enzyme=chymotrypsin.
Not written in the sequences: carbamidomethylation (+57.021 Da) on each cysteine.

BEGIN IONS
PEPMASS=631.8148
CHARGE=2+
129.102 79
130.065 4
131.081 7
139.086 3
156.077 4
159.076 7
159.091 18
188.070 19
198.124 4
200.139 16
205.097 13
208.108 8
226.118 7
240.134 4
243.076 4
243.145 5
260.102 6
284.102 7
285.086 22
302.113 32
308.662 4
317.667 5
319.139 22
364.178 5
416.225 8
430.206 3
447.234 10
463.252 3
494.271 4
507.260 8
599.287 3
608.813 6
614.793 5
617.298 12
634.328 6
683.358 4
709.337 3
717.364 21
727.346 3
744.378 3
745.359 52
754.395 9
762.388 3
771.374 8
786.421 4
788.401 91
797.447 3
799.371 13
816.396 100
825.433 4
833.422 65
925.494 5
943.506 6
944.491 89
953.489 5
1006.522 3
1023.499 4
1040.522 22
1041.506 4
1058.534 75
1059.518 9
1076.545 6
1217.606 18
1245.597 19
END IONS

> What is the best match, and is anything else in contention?
SATRGGSQAKNW - firm, 99%

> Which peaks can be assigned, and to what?
205.097 -> y1 | 319.139 -> y2 | 447.234 -> y3 | 159.076 -> b2 | 416.225 -> b4 | 617.298 -> b7 | 745.359 -> b8 | 816.396 -> b9 | 944.491 -> b10 | 1058.534 -> b11 | 302.113 -> y2-NH3 | 430.206 -> y3-NH3 | 599.287 -> b7-H2O | 727.346 -> b8-H2O | 364.178 -> b8-H2O²⁺ | 799.371 -> b9-NH3 | 1040.522 -> b11-H2O | 1041.506 -> b11-NH3 | 131.081 -> a2 | 717.364 -> a8 | 788.401 -> a9 | 200.139 -> AK internal | 243.145 -> KN internal | 159.091 -> imm W

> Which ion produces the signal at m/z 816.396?
At m/z 816.396 the ion is b9, which denotes the first 9 residues (SATRGGSQA), charge 1+.

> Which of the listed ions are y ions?
y1, y2 and y3.